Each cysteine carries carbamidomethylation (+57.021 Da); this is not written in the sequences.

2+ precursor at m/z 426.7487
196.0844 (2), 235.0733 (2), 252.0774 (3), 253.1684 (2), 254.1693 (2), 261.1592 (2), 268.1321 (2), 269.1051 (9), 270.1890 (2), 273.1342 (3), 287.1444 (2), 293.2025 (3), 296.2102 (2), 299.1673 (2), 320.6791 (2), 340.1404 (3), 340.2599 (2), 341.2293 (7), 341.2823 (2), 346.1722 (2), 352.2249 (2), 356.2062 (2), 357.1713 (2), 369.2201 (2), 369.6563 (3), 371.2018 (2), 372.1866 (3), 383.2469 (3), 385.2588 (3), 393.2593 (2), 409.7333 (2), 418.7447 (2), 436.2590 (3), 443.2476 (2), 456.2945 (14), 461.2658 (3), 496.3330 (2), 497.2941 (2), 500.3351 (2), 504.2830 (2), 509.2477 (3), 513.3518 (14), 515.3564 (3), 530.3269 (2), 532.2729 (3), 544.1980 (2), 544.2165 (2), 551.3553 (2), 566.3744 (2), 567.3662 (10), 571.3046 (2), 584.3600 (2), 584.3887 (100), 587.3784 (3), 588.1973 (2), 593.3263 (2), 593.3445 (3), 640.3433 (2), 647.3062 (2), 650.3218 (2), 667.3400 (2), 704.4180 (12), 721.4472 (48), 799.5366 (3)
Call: MHAIRPK, probability 55%
Observed mass: 851.483 Da
Fragment matches: {"y4": 513.3518, "y5": 584.3887, "y6": 721.4472, "b2": 269.1051, "b3": 340.1404, "y5-17": 567.3662, "y6-17": 704.4180, "int. AIR": 341.2293}

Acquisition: Species sampled: Adineta vaga. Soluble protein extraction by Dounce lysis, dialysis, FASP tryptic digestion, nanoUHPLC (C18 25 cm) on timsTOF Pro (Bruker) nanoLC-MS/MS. Conditions of this sample: material: whole animal soluble protein extract. Cleaved with trypsin. Instrument for these spectra: timsTOF Pro.